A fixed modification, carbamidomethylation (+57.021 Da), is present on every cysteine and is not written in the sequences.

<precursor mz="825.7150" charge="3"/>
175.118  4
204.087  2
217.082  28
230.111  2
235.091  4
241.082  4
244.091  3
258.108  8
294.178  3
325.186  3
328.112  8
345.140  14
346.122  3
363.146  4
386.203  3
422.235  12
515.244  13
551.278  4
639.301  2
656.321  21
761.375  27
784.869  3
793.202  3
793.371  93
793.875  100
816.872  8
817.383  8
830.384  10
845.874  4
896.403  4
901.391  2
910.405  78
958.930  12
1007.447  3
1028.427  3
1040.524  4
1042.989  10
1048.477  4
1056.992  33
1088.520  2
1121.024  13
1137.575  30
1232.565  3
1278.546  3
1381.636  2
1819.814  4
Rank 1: GGEGGETGSKVERPEGYEPPVQES
Confidence: 90%
Lower-ranked matches: none
Mods: none | Molecular formula: C103H159N29O42 | Theoretical neutral mass: 2474.1197 Da | Error: +1.4 ppm | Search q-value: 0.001
Marked peaks: [(235.091, "y2 +ES"), (363.146, "y3 +Q"), (656.321, "y6 +PPV"), (244.091, "b3 +GGE"), (845.874, "b17++"), (1819.814, "b18 +E"), (910.405, "b18++"), (958.930, "b19++ +P"), (1007.447, "b20++ +P"), (1056.992, "b21++ +V"), (1121.024, "b22++ +Q"), (217.082, "y2-H2O"), (345.140, "y3-H2O"), (346.122, "y3-NH3"), (639.301, "y6-NH3"), (901.391, "b18-H2O++"), (1048.477, "b21-NH3++"), (294.178, "internal PPV"), (325.186, "internal PVQ"), (422.235, "internal PPVQ"), (551.278, "internal PPVQE")]

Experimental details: The sample was taken from Nasonia vitripennis. Tissues crushed in liquid nitrogen, lysed in PBS with 0.1% SDS and protease inhibitors; 15 µg short-run SDS-PAGE, single band in-gel reduced, alkylated, trypsin-digested; label-free nanoLC-MS/MS on Q Exactive HF. The proteins had been digested by trypsin. The peptides were measured on Q Exactive HF.